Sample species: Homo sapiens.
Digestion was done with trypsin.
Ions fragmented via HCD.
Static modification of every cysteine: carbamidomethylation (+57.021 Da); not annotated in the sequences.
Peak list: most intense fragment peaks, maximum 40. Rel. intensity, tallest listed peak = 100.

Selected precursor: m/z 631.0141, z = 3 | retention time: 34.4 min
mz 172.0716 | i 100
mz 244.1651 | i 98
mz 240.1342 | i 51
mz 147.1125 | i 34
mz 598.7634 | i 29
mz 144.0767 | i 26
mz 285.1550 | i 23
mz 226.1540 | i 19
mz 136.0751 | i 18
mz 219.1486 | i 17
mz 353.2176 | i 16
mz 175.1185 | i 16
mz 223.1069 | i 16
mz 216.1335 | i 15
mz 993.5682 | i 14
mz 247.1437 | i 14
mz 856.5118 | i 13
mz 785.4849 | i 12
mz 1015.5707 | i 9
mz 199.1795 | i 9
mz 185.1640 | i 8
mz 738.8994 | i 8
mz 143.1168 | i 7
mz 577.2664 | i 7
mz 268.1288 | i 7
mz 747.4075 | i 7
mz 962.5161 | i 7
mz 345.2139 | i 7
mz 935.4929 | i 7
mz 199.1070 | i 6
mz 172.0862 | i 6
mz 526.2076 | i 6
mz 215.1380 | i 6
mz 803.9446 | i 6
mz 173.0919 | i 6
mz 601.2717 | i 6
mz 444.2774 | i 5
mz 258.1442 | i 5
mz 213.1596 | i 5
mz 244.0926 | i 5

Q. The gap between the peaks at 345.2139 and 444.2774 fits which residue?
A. Gap: 99.0635 | Match: valine (V) | Residue mass: 99.0684

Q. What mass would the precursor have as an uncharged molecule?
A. By the relation M = (m/z − 1.00728) × 3, M is 1890.020 Da.

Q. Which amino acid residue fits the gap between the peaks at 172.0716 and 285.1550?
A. It works out to 113.0834, which fits leucine or isoleucine (L/I) (residue mass 113.0841).

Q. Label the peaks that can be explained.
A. a1 (144.0767); y1 (147.1125); b1 (172.0716); internal TP (199.1070); y2-H2O (226.1540); internal QD (244.0926); y2 (244.1651); b2-NH3 (268.1288); b2 (285.1550); y3 (345.2139); y4 (444.2774); y13-NH3++ (738.8994); y13++ (747.4075); y7 (785.4849); y14++ (803.9446); y8 (856.5118); y9 (993.5682)

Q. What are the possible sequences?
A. (+43.01)-QIIEQDKHALLDVTPK
Match probability: 0.99

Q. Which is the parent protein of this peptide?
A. Tight junction protein 2 (TJP2, Q9UDY2), residues 781 to 796.

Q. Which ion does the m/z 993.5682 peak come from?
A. The ion observed at m/z 993.5682 is y9. It represents the last 9 residues (HALLDVTPK), charge 1+.

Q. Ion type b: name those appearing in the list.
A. b1 and b2.